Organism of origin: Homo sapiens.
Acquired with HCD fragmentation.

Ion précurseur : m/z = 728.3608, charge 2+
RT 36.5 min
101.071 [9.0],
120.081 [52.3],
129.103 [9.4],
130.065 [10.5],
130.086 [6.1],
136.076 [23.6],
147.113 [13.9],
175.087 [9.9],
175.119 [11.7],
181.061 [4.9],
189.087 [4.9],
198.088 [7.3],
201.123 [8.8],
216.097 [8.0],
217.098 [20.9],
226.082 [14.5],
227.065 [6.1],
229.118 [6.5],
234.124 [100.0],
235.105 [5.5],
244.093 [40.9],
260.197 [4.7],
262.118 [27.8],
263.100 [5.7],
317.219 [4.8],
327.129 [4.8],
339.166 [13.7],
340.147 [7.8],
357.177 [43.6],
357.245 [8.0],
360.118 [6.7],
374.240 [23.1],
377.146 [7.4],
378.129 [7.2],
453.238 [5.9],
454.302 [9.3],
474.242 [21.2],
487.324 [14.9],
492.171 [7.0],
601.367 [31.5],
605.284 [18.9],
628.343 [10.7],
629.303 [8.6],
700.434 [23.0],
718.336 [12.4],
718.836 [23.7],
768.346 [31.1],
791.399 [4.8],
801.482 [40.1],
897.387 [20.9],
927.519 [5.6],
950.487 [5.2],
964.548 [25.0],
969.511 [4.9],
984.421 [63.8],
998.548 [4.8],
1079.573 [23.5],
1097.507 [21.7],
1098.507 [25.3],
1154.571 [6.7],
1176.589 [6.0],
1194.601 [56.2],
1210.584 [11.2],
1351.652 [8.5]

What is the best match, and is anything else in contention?
NFDDYTVNLGGLK (99%)

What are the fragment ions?
imm. F	120.08
y1-H2O+	129.10
y1-NH3+	130.09
imm. Y	136.08
y1+	147.11
TV internal	201.12
a2+	234.12
y2+	260.20
b2+	262.12
FD internal	263.10
y3+	317.22
b3-NH3+	360.12
y4+	374.24
b3+	377.15
FDD internal	378.13
y5+	487.32
b4+	492.17
y6+	601.37
y7+	700.43
y8+	801.48
y9+	964.55
y10+	1079.57
y11-H2O+	1176.59
y11+	1194.60
Probably co-isolated: QDLLSEYMGNAGR, 2+, precursor 727.34. Ions: y1+ 175.12, b2+ 244.09, b3+ 357.18, y5+ 474.24, y6+ 605.28, y7+ 768.35, y8+ 897.39, y9+ 984.42, y10+ 1097.51, y11+ 1210.58